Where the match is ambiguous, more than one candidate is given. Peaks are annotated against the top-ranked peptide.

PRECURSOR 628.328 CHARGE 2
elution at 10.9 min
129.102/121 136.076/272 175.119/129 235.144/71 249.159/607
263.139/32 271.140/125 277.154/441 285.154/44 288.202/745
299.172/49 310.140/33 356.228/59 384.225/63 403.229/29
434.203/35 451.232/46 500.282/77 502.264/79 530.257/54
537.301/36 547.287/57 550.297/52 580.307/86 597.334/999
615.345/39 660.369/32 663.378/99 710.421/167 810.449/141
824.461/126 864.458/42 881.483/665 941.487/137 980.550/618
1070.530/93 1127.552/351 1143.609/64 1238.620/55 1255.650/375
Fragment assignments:
- y1, 175.12
- y3, 451.23
- y4, 550.30
- y5, 663.38
- y6, 810.45
- y7, 941.49
- y8, 1070.53
- y9, 1127.55
- y3-17, 434.20
- precursor, 1255.65
Call: KGEMFLVFER
Confidence in the match: probable, 90%
Not ruled out: none close
Modifications: none | Calculated monoisotopic mass: 1254.6431 Da | Cleavages seen: 8 of 9 | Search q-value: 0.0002 | Order not fixed by the main ion series: F8-E9

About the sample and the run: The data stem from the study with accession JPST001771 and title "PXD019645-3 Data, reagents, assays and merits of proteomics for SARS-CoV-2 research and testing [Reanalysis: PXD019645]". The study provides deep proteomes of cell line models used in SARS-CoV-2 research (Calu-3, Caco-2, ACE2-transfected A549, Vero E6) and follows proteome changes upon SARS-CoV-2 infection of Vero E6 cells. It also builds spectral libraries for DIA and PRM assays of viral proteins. The proteins underwent trypsin digestion. The data come from Orbitrap Fusion Lumos.